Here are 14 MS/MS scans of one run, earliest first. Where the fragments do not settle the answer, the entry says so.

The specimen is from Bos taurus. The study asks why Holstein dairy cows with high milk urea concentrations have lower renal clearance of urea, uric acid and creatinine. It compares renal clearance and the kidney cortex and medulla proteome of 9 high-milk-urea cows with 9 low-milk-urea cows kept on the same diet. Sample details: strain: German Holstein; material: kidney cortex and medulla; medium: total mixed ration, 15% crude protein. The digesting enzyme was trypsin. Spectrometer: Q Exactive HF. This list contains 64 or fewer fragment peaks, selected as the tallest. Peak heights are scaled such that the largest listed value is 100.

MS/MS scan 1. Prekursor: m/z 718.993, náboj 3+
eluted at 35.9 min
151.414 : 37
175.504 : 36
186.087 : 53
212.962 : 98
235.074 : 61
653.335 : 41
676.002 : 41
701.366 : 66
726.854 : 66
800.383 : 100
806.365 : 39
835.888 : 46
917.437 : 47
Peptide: M(ox)SSYAFFVQTC(triox)REEHKK [unlikely, 30%]; alternatively none of these [likely, 70%]
Annotated peaks:
- y11++, 726.854
- y12++, 800.383
- y13++, 835.888
- y14++, 917.437
- b2+, 235.074
- y5-NH3+, 653.335

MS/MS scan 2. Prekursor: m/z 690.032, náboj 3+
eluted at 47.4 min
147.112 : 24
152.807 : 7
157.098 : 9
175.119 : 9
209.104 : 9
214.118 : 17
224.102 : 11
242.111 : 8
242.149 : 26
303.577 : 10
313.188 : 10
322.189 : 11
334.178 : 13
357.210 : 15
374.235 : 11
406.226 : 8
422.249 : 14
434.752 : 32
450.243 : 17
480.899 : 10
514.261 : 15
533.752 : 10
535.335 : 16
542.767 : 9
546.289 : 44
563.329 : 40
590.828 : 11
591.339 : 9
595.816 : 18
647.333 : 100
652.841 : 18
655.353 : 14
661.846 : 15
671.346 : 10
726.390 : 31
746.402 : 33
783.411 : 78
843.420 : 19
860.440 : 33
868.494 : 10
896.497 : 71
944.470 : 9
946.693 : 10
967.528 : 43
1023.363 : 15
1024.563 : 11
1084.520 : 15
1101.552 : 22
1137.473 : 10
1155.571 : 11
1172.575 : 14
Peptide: AGIAHLYGIAGT(-h2o)TNVTGDQVK [possible, 60%]; alternatively AGIAHLYGIAGTT(-h2o)NVTGDQVK [unlikely, 25%]
These differ only in where the modification sits.
Annotated peaks (top candidate):
- y1+, 147.112
- y3+, 374.235
- y5+, 546.289
- y6+, 647.333
- y7+, 746.402
- y8+, 860.440
- y11+, 1101.552
- y12+, 1172.575
- b3+, 242.149
- b4+, 313.188
- b5+, 450.243
- b6+, 563.329
- b7+, 726.390
- b8+, 783.411
- b9+, 896.497
- b10+, 967.528
- b11+, 1024.563
- b14++, 661.846
- y3-NH3+, 357.210
- y8-NH3+, 843.420
- y9-NH3+, 944.470
- y10-NH3++, 514.261
- y11-NH3+, 1084.520
- y11-NH3++, 542.767
- y12-NH3+, 1155.571
- b13-H2O++, 595.816
- b14-H2O++, 652.841
- a5+, 422.249
- a6+, 535.335
- internal AH, 209.104
- internal NV, 214.118
- internal GT(-h2o)T-H2O, 224.102
- internal GT(-h2o)T, 242.111
- internal IAH, 322.189

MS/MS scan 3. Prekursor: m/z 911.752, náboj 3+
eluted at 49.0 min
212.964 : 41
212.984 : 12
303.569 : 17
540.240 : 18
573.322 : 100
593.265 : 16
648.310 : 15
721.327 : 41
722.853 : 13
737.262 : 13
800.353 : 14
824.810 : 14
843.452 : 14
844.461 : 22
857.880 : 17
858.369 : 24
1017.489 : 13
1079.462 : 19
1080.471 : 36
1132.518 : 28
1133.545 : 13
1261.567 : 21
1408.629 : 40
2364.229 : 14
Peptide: YRDSAQKDDMIFEDC(pam)GNVPSELK at M+2 [probable, 90%]
Calculated monoisotopic mass: 2730.2265 Da; Order not fixed by the main ion series: Y1-A5, K7-D9, M10-I11, G16-V18, P19-K23
Annotated peaks:
- y5+, 573.322
- y8+, 843.452
- y9+, 1017.489
- y10+, 1132.518
- y11+, 1261.567
- y12+, 1408.629
- b5+, 593.265
- b6+, 721.327
- b9+, 1079.462
- b9++, 540.240
- b13++, 800.353
- b14++, 857.880
- y8+ isotope, 844.461
- b9+ isotope, 1080.471

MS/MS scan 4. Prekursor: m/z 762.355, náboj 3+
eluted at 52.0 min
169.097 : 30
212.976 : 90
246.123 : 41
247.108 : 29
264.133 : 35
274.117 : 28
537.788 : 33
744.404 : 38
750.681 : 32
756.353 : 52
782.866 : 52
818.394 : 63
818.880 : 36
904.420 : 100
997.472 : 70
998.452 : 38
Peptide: QYSVGDAPDYDRSQWLNE(me)K [unlikely, 35%]; alternatively none of these [likely, 65%]
Annotated peaks:
- y8++, 537.788
- y12++, 782.866
- y13++, 818.394
- y15++, 904.420
- y17++, 997.472
- b17++, 998.452
- b2-H2O+, 274.117
- a2+, 264.133
- parent-H2O+++, 756.353
- internal AP, 169.097

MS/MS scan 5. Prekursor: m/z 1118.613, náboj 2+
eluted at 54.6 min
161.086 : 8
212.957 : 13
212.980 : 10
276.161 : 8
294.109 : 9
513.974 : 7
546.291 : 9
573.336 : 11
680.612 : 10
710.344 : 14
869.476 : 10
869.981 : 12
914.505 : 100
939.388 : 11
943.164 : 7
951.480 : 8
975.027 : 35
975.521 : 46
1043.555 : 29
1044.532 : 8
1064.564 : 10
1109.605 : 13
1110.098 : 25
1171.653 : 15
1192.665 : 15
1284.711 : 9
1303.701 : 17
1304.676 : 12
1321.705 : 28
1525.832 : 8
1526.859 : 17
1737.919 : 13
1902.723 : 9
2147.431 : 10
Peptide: TGKPNPDQLLKEPPFPLSTR at M+1 [probable, 90%]
Calculated monoisotopic mass: 2234.2059 Da; Order not fixed by the main ion series: T1-K3, P4-N5, P6-D7, Q8-L9, P13-F15, P16-S18, T19-R20
Annotated peaks:
- y2+, 276.161
- y5+, 573.336
- y8+, 914.505
- y9+, 1043.555
- y10+, 1171.653
- y11+, 1284.711
- y15+, 1737.919
- y15++, 869.476
- y17++, 975.027
- b7+, 710.344
- b9+, 951.480
- b10+, 1064.564
- b11+, 1192.665
- b12+, 1321.705
- b12-H2O+, 1303.701
- b12-NH3+, 1304.676
- parent-NH3++, 1109.605
- y15++ isotope, 869.981
- y17++ isotope, 975.521
- parent-NH3++ isotope, 1110.098

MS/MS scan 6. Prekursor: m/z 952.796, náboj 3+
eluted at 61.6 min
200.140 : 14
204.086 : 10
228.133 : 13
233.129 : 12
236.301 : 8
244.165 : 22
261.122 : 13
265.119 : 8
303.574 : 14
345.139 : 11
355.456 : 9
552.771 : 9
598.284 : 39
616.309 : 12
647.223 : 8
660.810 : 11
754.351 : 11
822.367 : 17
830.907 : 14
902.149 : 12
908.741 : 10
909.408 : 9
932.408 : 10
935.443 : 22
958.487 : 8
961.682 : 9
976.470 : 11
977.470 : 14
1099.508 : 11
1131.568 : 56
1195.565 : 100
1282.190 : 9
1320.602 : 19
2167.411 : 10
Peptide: AKC(pam)ELSSSVQTDINLPYLTM(ox)DASGPK at M+1 [probable, 90%]
Calculated monoisotopic mass: 2854.3729 Da; Order not fixed by the main ion series: A1-K2, C3-L5, S6-V9, T11-D12, I13-L15, P16-Y17, T19-G24, P25-K26
Annotated peaks:
- y2+, 244.165
- y8+, 822.367
- y9+, 935.443
- y11+, 1195.565
- y11++, 598.284
- b2+, 200.140
- b5+, 616.309
- b9+, 976.470
- b10++, 552.771
- b12+, 1320.602
- b12++, 660.810
- b15++, 830.907
- y11-CH4SO+, 1131.568
- internal VQ, 228.133
- internal PY-CO, 233.129
- internal PY, 261.122
- internal QTD, 345.139
- b9+ isotope, 977.470

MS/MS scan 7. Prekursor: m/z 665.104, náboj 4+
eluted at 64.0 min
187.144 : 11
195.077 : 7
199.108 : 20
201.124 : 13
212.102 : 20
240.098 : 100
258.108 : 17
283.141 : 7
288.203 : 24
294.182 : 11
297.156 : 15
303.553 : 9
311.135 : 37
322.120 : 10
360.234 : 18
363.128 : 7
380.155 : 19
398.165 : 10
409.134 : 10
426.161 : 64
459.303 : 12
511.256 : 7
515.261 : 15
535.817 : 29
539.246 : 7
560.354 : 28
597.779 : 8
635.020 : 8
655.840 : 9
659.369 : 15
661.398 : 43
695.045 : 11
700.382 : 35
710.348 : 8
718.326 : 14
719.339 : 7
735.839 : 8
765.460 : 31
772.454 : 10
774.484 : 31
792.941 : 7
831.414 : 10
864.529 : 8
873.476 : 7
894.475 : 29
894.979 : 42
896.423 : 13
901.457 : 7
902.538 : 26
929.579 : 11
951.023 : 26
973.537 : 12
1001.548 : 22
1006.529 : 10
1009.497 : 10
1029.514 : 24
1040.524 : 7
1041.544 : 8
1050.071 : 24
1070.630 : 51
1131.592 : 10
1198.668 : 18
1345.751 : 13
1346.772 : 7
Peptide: EQADLPTLGFTHFQPAQLTTVGKR at M+2 [confident, 99%]
Calculated monoisotopic mass: 2654.3816 Da; Order not fixed by the main ion series: E1-Q2, A3-L5, G9-H12, F13-Q14, P15-A16, G22-R24
Annotated peaks:
- y3+, 360.234
- y4+, 459.303
- y5+, 560.354
- y6+, 661.398
- y7+, 774.484
- y8+, 902.538
- y10+, 1070.630
- y10++, 535.817
- y12+, 1345.751
- y16++, 894.475
- y17++, 951.023
- y18++, 1001.548
- y19++, 1050.071
- y19+++, 700.382
- b2+, 258.108
- y19-NH3++, 1041.544
- b2-H2O+, 240.098
- b3-H2O+, 311.135
- b4-H2O+, 426.161
- b5-H2O+, 539.246
- internal PT, 199.108
- internal TV, 201.124
- internal QPA, 297.156
- y16++ isotope, 894.979

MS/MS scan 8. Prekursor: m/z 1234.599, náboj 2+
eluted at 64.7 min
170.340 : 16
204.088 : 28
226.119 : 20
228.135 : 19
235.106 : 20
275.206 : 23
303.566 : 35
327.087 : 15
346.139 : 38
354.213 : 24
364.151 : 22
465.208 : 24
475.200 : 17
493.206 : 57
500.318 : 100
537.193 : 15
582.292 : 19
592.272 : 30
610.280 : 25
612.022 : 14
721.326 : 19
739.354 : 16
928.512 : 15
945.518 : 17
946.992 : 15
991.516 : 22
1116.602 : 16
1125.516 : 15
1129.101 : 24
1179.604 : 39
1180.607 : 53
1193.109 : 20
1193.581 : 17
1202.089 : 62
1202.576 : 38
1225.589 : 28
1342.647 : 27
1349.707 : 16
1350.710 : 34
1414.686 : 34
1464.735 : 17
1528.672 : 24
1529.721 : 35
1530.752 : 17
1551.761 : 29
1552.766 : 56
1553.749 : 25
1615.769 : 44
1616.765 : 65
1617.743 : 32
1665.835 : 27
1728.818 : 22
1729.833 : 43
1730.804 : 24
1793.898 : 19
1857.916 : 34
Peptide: EFSFVQLSDAYSTGSSLM(ox)PQKK at M+2 [probable, 90%]
Calculated monoisotopic mass: 2465.1784 Da; Order not fixed by the main ion series: E1-S3, F4-V5, S8-A10, S12-T13, G14-M18, P19-Q20
Annotated peaks:
- y2+, 275.206
- y4+, 500.318
- y9+, 991.516
- y11+, 1179.604
- y12+, 1342.647
- y15+, 1615.769
- y16+, 1728.818
- b3+, 364.151
- b5+, 610.280
- y15-CH4SO+, 1551.761
- b3-H2O+, 346.139
- b4-H2O+, 493.206
- b5-H2O+, 592.272
- b6-NH3+, 721.326
- a5+, 582.292
- internal PQK, 354.213
- y11+ isotope, 1180.607
- y15-CH4SO+ isotope, 1552.766
- y15+ isotope, 1616.765
- y16+ isotope, 1729.833

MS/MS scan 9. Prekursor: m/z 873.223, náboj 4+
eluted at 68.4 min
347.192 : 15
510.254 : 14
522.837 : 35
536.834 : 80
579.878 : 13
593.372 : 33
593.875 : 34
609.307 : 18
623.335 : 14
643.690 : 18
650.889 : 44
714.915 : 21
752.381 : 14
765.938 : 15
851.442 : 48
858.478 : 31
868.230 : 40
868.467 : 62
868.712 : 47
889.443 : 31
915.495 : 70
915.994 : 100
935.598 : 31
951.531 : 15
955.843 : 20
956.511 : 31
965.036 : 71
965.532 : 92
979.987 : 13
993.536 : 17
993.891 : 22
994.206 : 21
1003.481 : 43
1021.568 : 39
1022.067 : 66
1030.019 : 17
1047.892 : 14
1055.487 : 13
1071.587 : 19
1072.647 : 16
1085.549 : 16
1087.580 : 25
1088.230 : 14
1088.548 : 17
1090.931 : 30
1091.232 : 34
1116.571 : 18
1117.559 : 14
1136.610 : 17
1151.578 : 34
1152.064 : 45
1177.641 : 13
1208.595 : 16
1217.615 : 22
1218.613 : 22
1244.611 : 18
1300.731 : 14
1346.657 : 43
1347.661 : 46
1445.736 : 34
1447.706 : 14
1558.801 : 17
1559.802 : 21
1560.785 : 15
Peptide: VKLERPVIHIDQTGENVLVETLNHELYEAK at M+3 [probable, 85%]; alternatively VKLERPVIHIDQTGEN(deam)VLVETLNHELYEAK at M+2 [unlikely, 15%]
The 1 Da shift has two readings: isotope or deamidation.
Calculated monoisotopic mass: 3485.8518 Da; Order not fixed by the main ion series: V1-I8, T13-E15, E28-K30
Annotated peaks (top candidate):
- y3+, 347.192
- y4+, 510.254
- y5+, 623.335
- y6+, 752.381
- y7+, 889.443
- y8+, 1003.481
- y9+, 1116.571
- y10+, 1217.615
- y10++, 609.307
- y11+, 1346.657
- y12+, 1445.736
- y13+, 1558.801
- y18++, 1030.019
- y20++, 1151.578
- y22+++, 851.442
- b8+, 935.598
- b9+, 1072.647
- b9++, 536.834
- b10++, 593.372
- b11++, 650.889
- b12++, 714.915
- b15++, 858.478
- b16++, 915.495
- b17++, 965.036
- b17+++, 643.690
- b18++, 1021.568
- y19-NH3++, 1085.549
- b17-NH3++, 956.511
- b21-NH3++, 1177.641
- parent-NH3++++, 868.230
- b10++ isotope, 593.875
- b16++ isotope, 915.994
- b17++ isotope, 965.532
- b18++ isotope, 1022.067
- y10+ isotope, 1218.613
- y11+ isotope, 1347.661
- y13+ isotope, 1559.802

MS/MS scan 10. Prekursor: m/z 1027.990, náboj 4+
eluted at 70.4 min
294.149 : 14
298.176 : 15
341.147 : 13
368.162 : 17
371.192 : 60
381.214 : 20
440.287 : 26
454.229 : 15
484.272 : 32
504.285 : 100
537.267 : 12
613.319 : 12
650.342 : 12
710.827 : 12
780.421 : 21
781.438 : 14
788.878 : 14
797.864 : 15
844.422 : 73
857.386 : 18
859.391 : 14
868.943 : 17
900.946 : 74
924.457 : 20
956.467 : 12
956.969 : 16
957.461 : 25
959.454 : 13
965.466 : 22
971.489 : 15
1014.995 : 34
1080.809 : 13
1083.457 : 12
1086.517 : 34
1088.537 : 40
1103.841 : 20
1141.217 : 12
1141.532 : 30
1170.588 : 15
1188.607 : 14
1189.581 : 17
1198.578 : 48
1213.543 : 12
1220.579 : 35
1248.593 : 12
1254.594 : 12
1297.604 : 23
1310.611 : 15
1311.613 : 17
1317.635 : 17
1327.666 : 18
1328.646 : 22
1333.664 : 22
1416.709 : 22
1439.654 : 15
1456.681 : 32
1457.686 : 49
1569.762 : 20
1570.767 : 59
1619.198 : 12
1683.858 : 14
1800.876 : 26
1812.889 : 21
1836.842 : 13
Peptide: SSPSLTILAGGHC(pam)DDSVGYFVEPC(pam)IVETKDPQDPIM(ox)K at M+2 [probable, 90%]
Calculated monoisotopic mass: 4105.9323 Da; Order not fixed by the main ion series: P3-I7, L8-A9, G10-V17, G18-Y19, P23-I25, T28-K29, P31-D33, P34-I35, M36-K37
Annotated peaks:
- y2+, 294.149
- y4+, 504.285
- y7+, 844.422
- y8+, 959.454
- y10+, 1188.607
- y11+, 1317.635
- y12+, 1416.709
- y15+, 1800.876
- y15++, 900.946
- y16++, 965.466
- y17++, 1014.995
- y18++, 1088.537
- y20++, 1198.578
- y28++, 1619.198
- y30+++, 1141.217
- y35+++, 1311.613
- y4-CH4SO+, 440.287
- y7-CH4SO+, 780.421
- y10-H2O+, 1170.588
- y15-CH4SO++, 868.943
- y16-H2O++, 956.467
- y16-NH3++, 956.969
- y20-H2O++, 1189.581
- b4-H2O+, 341.147
- b5-H2O+, 454.229
- b8-H2O+, 781.438
- b16-H2O++, 797.864
- internal PSL, 298.176
- internal GYF, 368.162

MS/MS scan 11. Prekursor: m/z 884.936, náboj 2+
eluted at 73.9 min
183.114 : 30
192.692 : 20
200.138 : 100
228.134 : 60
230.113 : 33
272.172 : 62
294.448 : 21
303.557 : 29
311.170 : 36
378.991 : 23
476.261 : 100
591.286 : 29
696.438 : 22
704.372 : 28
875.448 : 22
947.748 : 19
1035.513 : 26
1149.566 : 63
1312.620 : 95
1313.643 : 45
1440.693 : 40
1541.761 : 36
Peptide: NLTQYNW(diox)LLDGFPR [probable, 90%]
Calculated monoisotopic mass: 1767.8580 Da; Order not fixed by the main ion series: N1-L2, W7-L8, G11-F12, P13-R14
Annotated peaks:
- y2+, 272.172
- y4+, 476.261
- y5+, 591.286
- y6+, 704.372
- y8+, 1035.513
- y9+, 1149.566
- y10+, 1312.620
- y11+, 1440.693
- y12+, 1541.761
- b2+, 228.134
- b3-H2O+, 311.170
- a2+, 200.138
- internal TQ, 230.113

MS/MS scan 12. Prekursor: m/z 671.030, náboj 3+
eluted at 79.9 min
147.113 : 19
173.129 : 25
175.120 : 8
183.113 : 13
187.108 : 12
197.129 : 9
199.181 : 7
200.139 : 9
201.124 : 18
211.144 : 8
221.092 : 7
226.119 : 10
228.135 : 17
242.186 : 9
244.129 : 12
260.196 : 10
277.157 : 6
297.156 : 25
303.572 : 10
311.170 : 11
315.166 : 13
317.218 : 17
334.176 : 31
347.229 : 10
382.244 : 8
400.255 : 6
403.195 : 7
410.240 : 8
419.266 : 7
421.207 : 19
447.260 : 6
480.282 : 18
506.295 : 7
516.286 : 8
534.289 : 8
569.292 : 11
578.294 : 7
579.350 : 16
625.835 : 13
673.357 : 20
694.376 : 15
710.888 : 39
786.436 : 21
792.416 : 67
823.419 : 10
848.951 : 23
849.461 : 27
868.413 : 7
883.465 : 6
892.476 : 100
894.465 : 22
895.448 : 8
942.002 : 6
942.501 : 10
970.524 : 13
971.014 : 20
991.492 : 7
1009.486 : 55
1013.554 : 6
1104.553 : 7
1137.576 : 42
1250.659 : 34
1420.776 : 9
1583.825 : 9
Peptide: no confident match

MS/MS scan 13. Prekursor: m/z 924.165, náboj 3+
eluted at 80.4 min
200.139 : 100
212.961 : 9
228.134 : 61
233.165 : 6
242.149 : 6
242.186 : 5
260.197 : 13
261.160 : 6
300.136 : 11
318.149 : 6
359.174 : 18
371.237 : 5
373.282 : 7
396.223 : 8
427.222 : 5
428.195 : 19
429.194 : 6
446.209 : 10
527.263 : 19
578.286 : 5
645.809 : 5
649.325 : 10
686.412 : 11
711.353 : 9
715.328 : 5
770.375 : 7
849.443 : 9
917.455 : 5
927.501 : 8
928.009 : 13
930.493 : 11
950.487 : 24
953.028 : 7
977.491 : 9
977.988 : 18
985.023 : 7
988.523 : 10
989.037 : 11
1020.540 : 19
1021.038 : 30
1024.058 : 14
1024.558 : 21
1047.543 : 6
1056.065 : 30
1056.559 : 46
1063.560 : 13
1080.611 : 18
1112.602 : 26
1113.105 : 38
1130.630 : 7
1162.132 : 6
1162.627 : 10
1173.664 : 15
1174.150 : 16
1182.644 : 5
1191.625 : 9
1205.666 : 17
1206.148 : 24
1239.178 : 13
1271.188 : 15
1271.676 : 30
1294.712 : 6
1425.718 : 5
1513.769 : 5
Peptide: NIMSVLAADNLLAGLRGEPM(ox)PSELKL at M+2 [probable, 90%]
Calculated monoisotopic mass: 2767.4612 Da; Order not fixed by the main ion series: N1-I2, N10-E18, P19-M20, P21-E23, K25-L26
Annotated peaks:
- y2+, 260.197
- y3+, 373.282
- y6+, 686.412
- y8+, 930.493
- y17++, 927.501
- y18++, 985.023
- y19++, 1020.540
- y20++, 1056.065
- y21++, 1112.602
- y22++, 1162.132
- y23++, 1205.666
- y24++, 1271.188
- b2+, 228.134
- b3+, 359.174
- b4+, 446.209
- y2-H2O+, 242.186
- y13-NH3+, 1425.718
- y18-CH4SO++, 953.028
- y20-CH4SO++, 1024.058
- y20-NH3++, 1047.543
- y24-CH4SO++, 1239.178
- b4-H2O+, 428.195
- b5-H2O+, 527.263
- a2+, 200.139
- internal LAG, 242.149
- internal MSV-H2O, 300.136
- internal MSV, 318.149
- y17++ isotope, 928.009
- y19++ isotope, 1021.038
- y20-CH4SO++ isotope, 1024.558
- y20++ isotope, 1056.559
- y21++ isotope, 1113.105
- y22++ isotope, 1162.627

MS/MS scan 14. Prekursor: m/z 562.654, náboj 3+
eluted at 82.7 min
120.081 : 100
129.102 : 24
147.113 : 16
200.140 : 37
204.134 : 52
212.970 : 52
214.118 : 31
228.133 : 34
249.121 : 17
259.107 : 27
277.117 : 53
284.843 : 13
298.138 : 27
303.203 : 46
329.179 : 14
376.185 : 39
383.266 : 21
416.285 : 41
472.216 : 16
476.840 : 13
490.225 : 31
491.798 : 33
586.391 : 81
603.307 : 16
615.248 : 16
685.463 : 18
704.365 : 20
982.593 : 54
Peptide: (fo)-TFVNITPAEVGILVGK [probable, 90%]
Calculated monoisotopic mass: 1684.9400 Da; Order not fixed by the main ion series: T1-F2, P7-E9, G11-I12
Annotated peaks:
- y1+, 147.113
- y2+, 204.134
- y3+, 303.203
- y4+, 416.285
- y6+, 586.391
- y7+, 685.463
- y10+, 982.593
- y10++, 491.798
- b2+, 277.117
- b3+, 376.185
- b4+, 490.225
- b5+, 603.307
- b6+, 704.365
- y1-H2O+, 129.102
- b2-H2O+, 259.107
- b4-H2O+, 472.216
- a2+, 249.121
- internal NI-CO, 200.140
- internal VN, 214.118
- internal NI, 228.133
- internal PAE, 298.138
- internal NIT, 329.179
- internal VGIL, 383.266
- imm F, 120.081